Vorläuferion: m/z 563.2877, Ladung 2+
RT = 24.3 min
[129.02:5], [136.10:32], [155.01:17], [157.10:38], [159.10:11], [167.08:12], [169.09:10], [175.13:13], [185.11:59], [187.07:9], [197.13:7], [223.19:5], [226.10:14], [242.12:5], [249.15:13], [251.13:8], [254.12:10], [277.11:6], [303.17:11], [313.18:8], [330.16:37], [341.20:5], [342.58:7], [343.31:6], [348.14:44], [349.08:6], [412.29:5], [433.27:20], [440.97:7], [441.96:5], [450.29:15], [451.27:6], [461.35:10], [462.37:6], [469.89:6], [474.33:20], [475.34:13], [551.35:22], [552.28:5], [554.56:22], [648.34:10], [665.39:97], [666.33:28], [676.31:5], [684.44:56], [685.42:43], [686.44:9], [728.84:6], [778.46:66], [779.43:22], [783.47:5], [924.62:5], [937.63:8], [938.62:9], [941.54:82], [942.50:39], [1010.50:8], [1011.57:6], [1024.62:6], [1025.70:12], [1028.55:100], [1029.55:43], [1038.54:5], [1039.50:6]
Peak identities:
  136.10 immonium Y
  157.10 a2
  167.08 b2-H2O
  175.13 y1
  185.11 b2
  303.17 y2
  330.16 b3-H2O
  348.14 b3
  433.27 y3-NH3 or a4
  450.29 y3
  451.27 y3+i
  461.35 b4
  551.35 y4
  552.28 y4+i
  554.56 precursor-H2O(2+)
  648.34 y5-NH3 or a6
  665.39 y5
  666.33 y5+i
  676.31 b6
  778.46 y6
  779.43 y6+i
  941.54 y7
  942.50 y7+i
  1010.50 y8-H2O
  1028.55 y8
  1029.55 y8+i
Possible sequences:
- PSYINTFQR (99%)
Elemental formula: C51H76N14O15; Mass error: -0.5 ppm; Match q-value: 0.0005; Protein match: Endoglucanase F (celCCF, P37698); Residues: 203-211; Organism: Ruminiclostridium cellulolyticum; Precursor neutral mass: 1124.561 Da

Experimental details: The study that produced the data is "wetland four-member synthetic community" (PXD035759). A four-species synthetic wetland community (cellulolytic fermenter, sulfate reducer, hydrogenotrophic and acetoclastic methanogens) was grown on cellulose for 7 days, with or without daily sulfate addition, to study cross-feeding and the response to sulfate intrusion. Digestion: trypsin. The spectra come from LTQ Orbitrap Elite, and fragmentation was by HCD. Fragment masses are of low resolution, good to about 0.5 m/z.